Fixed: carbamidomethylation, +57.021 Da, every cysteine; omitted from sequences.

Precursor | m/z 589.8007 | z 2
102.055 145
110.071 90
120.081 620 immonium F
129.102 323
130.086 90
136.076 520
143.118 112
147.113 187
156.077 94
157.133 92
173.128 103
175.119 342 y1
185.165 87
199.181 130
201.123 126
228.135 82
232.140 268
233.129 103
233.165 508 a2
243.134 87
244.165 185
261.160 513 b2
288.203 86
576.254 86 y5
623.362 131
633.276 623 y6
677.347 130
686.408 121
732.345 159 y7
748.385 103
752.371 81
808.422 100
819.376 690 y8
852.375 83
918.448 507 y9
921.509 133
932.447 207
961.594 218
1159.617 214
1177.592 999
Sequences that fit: {"FLVSVGSGPCR": "confident"}
Modified residues: only the fixed ones; Molecular formula: C51H83N15O15S; Monoisotopic mass: 1177.5914 Da; Precursor error: -3.8 ppm; Explained intensity: 43%; Cleavages seen: 6 of 10; Precursor neutral mass: 1177.587 Da

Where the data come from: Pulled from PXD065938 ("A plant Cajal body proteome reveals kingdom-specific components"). The sample analysed here came from Nicotiana benthamiana. The sample: material: leaf nuclear fractions and isolated Cajal bodies; extract: fluorescence-activated sorted nuclei and particles, crosslink reversed; method: label-free, Orbitrap Exploris 480, top20 HCD; pooled peak list. The proteins were cleaved with trypsin. Note that fragments of known charge are reported as if singly charged.